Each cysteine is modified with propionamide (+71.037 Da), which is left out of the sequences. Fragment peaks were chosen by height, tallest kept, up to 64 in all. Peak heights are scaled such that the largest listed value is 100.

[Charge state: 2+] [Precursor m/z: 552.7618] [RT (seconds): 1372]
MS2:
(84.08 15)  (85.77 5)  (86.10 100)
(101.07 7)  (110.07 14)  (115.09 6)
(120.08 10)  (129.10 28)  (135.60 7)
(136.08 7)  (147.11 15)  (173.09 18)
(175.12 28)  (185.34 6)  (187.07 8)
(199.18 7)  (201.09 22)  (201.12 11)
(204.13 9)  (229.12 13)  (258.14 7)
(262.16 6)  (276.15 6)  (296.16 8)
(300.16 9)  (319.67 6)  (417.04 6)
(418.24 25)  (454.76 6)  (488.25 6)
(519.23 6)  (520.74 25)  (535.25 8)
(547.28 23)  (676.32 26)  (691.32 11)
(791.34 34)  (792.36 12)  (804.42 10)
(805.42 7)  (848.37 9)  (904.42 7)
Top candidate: EALDEETAAR
Chance of being right: 0.99
Modified residues: none
Elemental formula: C44H73N13O20
Mass error: -0.4 ppm
Explained intensity: 54%
Backbone bonds with an ion: 7 of 9
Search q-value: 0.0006
Protein: Rab GTPase-binding effector protein 2 (RABEP2, A4FUG8)
Precursor neutral mass: 1103.509 Da
Order taken from the database: T7-A9
Interpreted peaks: 86.10: imm. L/I, 173.09: a2, 175.12: y1, 201.09: b2, 201.12: int(LD-CO), 229.12: int(LD), 296.16: b3-H2O, 300.16: int(ALD), 418.24: y4, 488.25: y9++, 547.28: y5, 676.32: y6, 791.34: y7

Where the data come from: The origin of the sample is Bos taurus. Sample conditions: strain: German Holstein; material: kidney cortex and medulla; medium: total mixed ration, 15% crude protein. Protein digestion was performed with trypsin. The mass spectrometer was Q Exactive HF.